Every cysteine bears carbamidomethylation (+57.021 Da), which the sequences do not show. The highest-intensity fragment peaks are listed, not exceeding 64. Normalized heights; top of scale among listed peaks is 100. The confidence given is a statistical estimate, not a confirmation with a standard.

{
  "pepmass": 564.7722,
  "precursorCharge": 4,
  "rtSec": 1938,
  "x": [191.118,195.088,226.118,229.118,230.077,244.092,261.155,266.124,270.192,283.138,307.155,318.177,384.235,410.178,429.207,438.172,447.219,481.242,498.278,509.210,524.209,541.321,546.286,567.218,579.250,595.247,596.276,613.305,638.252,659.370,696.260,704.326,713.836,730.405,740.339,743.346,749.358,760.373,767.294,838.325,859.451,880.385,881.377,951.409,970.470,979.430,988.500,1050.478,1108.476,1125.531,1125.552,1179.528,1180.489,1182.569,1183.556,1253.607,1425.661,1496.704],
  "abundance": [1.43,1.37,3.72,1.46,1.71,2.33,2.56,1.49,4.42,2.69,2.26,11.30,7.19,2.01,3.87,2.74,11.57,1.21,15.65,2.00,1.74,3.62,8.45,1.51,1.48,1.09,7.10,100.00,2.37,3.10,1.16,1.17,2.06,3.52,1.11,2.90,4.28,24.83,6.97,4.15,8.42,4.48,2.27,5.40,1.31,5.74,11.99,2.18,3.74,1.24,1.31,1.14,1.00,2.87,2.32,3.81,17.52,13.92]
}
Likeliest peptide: RLNNDFAGDAGHEEALVEGNK
Confidence: 0.99
Other contenders: nothing close
Chemical formula: C94H146N30O35 | Theoretical neutral mass: 2255.0567 Da | Mass error: +1.3 ppm | Matched intensity: 79% | Cleavages seen: 18 of 20 | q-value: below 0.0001 | Protein: Autophagy-related protein 3 (SMACR_05399, A0A8S8ZMV5) | Protein's organism: Sordaria macrospora
Assigned peaks:
| m/z | ion |
|---|---|
| 195.088 | GH internal |
| 229.118 | VE internal |
| 230.077 | ND internal |
| 244.092 | AGD internal |
| 261.155 | y2+ |
| 266.124 | AGH internal |
| 270.192 | b2+ |
| 307.155 | b5++ |
| 318.177 | y3+ |
| 384.235 | b3+ |
| 429.207 | y4-H2O+ |
| 447.219 | y4+ |
| 498.278 | b4+ |
| 546.286 | y5+ |
| 596.276 | b5-NH3+ |
| 613.305 | b5+ |
| 659.370 | y6+ |
| 704.326 | y14-H2O++ |
| 730.405 | y7+ |
| 740.339 | y15-NH3++ |
| 743.346 | b6-NH3+ |
| 760.373 | b6+ |
| 859.451 | y8+ |
| 988.500 | y9+ |
| 1050.478 | y20++ |
| 1125.552 | y10+ |
| 1182.569 | y11+ |
| 1253.607 | y12+ |
| 1425.661 | y14+ |
| 1496.704 | y15+ |

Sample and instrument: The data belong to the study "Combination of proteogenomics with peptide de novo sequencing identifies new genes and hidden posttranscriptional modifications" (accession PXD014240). Organism(s): Sordaria macrospora. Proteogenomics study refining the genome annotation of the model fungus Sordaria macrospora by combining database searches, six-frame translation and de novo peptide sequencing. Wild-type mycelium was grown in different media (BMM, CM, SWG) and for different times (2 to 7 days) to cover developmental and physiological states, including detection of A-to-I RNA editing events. The digest was prepared with trypsin.